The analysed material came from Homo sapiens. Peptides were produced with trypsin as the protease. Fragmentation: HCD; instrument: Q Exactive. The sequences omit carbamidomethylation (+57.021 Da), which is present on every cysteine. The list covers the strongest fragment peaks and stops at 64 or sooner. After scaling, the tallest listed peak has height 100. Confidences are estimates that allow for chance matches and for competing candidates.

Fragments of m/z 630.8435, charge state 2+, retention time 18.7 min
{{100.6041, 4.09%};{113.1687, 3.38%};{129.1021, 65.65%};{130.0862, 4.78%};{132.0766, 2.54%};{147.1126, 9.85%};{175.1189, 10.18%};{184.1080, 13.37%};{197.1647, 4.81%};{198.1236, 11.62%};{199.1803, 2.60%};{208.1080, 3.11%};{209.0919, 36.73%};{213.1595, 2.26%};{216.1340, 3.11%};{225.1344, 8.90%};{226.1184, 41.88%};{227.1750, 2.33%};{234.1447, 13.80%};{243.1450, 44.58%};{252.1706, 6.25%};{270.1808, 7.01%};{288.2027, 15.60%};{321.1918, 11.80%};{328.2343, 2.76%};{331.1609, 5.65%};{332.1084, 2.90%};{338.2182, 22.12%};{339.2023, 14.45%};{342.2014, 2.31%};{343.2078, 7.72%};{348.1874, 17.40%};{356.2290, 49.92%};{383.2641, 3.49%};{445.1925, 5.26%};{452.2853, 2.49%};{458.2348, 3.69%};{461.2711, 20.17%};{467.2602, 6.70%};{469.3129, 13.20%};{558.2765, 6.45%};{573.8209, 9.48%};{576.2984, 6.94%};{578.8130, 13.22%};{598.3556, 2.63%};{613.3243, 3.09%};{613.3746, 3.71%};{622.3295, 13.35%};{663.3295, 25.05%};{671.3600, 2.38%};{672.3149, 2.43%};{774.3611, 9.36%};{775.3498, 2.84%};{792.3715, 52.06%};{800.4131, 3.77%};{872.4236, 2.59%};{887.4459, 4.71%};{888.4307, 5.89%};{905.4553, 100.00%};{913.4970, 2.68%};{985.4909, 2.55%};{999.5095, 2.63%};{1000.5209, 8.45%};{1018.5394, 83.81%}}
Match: NKLIESDLNSK (99%)
Mods: none; Chemical formula: C53H93N15O20; Theoretical neutral mass: 1259.6721 Da; Cleavages seen: 10 of 10; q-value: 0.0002; Taxon: Homo sapiens; Residues the ladder does not order: none
Assignments:
147.11 y1 +K
234.14 y2 +S
348.19 y3 +N
461.27 y4 +L
576.30 y5 +D
663.33 y6 +S
792.37 y7 +E
905.46 y8 +I
1018.54 y9 +L
573.82 y10^2 +K
243.15 b2 +NK
356.23 b3 +L
469.31 b4 +I
598.36 b5 +E
800.41 b7 +SD
913.50 b8 +L
129.10 y1-18
130.09 y1-17
216.13 y2-18
331.16 y3-17
774.36 y7-18
775.35 y7-17
887.45 y8-18
888.43 y8-17
1000.52 y9-18
225.13 b2-18
226.12 b2-17
338.22 b3-18
339.20 b3-17
452.29 b4-17
328.23 a3
622.33 p-17^2
199.18 int(LI-28)
227.18 int(LI)
332.11 int(ESD)
445.19 int(IESD)